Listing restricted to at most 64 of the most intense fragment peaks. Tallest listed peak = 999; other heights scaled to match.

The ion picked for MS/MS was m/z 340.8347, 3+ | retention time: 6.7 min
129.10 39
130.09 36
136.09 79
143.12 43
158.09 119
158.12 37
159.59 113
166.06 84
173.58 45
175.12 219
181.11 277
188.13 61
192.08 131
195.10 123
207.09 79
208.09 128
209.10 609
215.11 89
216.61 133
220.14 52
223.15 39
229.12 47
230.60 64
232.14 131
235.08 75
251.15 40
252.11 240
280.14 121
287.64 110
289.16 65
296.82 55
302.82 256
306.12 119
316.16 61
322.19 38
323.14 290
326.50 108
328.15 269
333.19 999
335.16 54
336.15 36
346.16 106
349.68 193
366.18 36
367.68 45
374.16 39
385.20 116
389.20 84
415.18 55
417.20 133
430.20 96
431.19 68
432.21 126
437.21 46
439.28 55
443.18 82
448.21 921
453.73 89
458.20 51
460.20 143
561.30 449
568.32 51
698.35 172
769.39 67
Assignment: [Carbamyl]-AHAHLDTGR
Estimated probability: 0.99
Mods: carbamylation on the N-terminus; Elemental formula: C41H65N17O14; Theoretical neutral mass: 1019.4897 Da; Precursor mass error: -7.3 ppm; Share of listed intensity explained: 69%; Bond coverage: 8 of 8; Protein's organism: Homo sapiens; Observed mass: 1019.482 Da; Stretches of unproven order: none
Peak identities: y1-NH3 (158.09), y1 (175.12), int. HA-CO (181.11), int. HA (209.10), y2-NH3 (215.11), int. HL-CO (223.15), int. LD (229.12), b4++ (230.60), y2 (232.14), int. HL (251.15), b2 (252.11), y8+++ (302.82), y3-NH3 (316.16), int. AHL (322.19), b3 (323.14), y3 (333.19), p-NH3+++ (335.16), int. HAH (346.16), y6++ (349.68), int. HLD (366.18), y7++ (385.20), y4-H2O (430.20), y4-NH3 (431.19), a4 (432.21), int. AHLD (437.21), y4 (448.21), y8++ (453.73), b4 (460.20), y5 (561.30), y6 (698.35), y7 (769.39)

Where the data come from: Source species: Homo sapiens. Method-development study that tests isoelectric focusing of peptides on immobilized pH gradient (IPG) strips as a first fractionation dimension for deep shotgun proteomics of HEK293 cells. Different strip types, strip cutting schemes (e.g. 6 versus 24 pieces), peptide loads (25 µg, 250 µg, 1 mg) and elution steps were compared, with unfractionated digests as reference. Recorded for this sample: run type: fraction series; strain: HEK293; material: cells; dose: 1 mg peptide; fraction: 04. Proteins were digested with trypsin. The fragments were produced by HCD.